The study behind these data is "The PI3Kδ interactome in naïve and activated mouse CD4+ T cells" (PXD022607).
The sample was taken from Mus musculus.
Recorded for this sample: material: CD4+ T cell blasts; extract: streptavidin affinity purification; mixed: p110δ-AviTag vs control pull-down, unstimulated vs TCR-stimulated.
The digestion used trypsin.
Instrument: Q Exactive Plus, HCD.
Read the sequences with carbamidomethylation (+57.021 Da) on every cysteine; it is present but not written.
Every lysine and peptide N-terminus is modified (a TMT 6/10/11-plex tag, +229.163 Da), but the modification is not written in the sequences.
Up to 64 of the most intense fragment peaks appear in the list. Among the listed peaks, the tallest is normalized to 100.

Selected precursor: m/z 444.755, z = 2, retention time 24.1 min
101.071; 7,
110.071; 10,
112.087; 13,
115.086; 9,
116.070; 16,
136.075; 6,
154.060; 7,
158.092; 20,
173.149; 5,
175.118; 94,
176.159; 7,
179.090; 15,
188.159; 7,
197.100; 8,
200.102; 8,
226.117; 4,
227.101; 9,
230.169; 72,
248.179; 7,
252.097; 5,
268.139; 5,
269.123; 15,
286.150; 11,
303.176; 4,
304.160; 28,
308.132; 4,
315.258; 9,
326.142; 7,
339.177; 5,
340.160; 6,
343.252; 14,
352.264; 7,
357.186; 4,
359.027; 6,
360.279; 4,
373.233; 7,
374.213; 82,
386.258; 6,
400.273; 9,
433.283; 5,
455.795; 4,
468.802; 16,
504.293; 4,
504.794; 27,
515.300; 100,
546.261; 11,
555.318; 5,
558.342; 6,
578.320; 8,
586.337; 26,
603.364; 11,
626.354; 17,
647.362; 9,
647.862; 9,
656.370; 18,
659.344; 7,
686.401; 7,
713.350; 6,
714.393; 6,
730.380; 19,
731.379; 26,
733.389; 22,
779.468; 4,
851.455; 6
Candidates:
- LGDAAGR - possible
- LDGAAGR - unlikely
Precursor neutral mass: 887.495 Da
Labelled peaks, taking the likeliest candidate: 515.300 -> b(3), 175.118 -> y(1), 374.213 -> y(4), 230.169 -> whole tag, 586.337 -> b(4), 158.092 -> y(1)-NH3, 343.252 -> b(1), 112.087 -> imm(R-NH3), 546.261 -> y(6), 286.150 -> y(3)-NH3, 400.273 -> b(2), 315.258 -> a(1), 200.102 -> internal-AAG, 686.401 -> a(6), 558.342 -> a(4), 714.393 -> b(6), 357.186 -> y(4)-NH3, 303.176 -> y(3)